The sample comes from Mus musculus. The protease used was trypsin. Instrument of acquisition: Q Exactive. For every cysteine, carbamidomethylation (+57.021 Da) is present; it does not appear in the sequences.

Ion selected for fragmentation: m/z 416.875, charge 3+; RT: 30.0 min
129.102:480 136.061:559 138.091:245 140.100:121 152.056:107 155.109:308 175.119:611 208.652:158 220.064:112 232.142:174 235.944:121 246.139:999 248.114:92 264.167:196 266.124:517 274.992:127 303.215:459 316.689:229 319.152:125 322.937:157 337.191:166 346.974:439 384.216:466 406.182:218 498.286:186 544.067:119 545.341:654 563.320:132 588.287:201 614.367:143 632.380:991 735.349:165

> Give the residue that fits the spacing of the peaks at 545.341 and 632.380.
The gap is 87.039, which matches serine (S), residue mass 87.032.

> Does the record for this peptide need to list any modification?
Yes, the peptide bears phosphorylation on S4.

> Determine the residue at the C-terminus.
Arginine, written R.

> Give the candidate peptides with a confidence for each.
HQAS[Phospho]ISELKR
Conf.: confident

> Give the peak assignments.
175.12 y1, 208.65 y3^2+, 248.11 b2-H2O, 264.17 y4-H2O^2+, 266.12 b2, 303.22 y2, 316.69 y5^2+, 319.15 b3-H2O, 384.22 precursor-H3PO4^3+, 406.18 b4-H3PO4, 545.34 y4, 614.37 y5-H2O, 632.38 y5, 735.35 b7-H3PO4